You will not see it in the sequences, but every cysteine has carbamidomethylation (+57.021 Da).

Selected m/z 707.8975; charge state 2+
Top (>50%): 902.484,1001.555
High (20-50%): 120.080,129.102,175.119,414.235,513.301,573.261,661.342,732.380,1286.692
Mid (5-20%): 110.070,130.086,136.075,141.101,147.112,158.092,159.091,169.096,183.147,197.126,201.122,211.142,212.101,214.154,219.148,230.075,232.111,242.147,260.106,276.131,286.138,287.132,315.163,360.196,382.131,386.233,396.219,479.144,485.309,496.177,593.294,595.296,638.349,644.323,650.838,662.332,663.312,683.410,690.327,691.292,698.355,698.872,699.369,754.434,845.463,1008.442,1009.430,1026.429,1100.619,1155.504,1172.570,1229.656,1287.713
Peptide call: KGEVVGIAGLMGAGR
Confidence in the match: almost certain, 99%
Modified residues: none
Precursor error: +3.0 ppm
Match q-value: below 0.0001
Observed mass: 1413.780 Da
Residues whose order the peaks leave open: G9-M11, G12-G14
Explained peaks: 158.09: y1-NH3 | 169.10: b2-NH3 | 175.12: y1 | 242.15: int(GIA) | 260.11: int(MGA) | 286.14: int(GEV) | 315.16: b3 | 360.20: y4 | 396.22: b4-H2O | 414.24: b4 | 485.31: a5 | 513.30: b5 | 644.32: y7-NH3 | 661.34: y7 | 683.41: b7 | 699.37: parent-NH3 2+ | 732.38: y8 | 754.43: b8 | 845.46: y9 | 902.48: y10 | 1001.56: y11 | 1100.62: y12 | 1229.66: y13 | 1286.69: y14

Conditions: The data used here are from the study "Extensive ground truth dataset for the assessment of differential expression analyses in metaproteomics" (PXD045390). Proteins were cut into peptides with trypsin. The instrument in this experiment was Orbitrap Exploris 480; ions were fragmented by HCD.